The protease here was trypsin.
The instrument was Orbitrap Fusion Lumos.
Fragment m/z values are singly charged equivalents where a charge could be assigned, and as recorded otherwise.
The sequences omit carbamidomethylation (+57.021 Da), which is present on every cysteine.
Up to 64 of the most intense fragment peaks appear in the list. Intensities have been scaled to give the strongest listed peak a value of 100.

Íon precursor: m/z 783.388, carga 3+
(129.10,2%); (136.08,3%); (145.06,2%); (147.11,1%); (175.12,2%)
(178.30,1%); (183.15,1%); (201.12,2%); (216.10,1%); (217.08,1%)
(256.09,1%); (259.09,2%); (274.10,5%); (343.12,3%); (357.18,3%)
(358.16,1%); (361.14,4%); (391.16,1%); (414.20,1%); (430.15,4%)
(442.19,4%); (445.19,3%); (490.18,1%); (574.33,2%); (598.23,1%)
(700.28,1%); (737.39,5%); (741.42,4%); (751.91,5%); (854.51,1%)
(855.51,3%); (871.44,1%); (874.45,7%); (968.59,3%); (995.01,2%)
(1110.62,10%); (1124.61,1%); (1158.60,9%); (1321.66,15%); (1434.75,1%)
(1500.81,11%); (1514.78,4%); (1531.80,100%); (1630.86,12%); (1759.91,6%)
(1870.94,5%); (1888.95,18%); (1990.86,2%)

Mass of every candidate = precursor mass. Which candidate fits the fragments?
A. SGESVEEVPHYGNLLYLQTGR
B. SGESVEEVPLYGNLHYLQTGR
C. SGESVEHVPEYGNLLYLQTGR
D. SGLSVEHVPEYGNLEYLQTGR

Choice B, SGESVEEVPLYGNLHYLQTGR.

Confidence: 99%
Marked peaks:
175.12 → y1
574.33 → y5
737.39 → y6
874.45 → y7
1158.60 → y10
1321.66 → y11
1434.75 → y12
1531.80 → y13
1630.86 → y14
1759.91 → y15
1888.95 → y16
145.06 → b2
274.10 → b3
361.14 → b4
1514.78 → y13-NH3
1870.94 → y16-H2O
256.09 → b3-H2O
343.12 → b4-H2O
442.19 → b5-H2O
700.28 → b7-H2O
217.08 → internal-ES
259.09 → internal-EE
358.16 → internal-VEE
445.19 → internal-ESVE
136.08 → immonium Y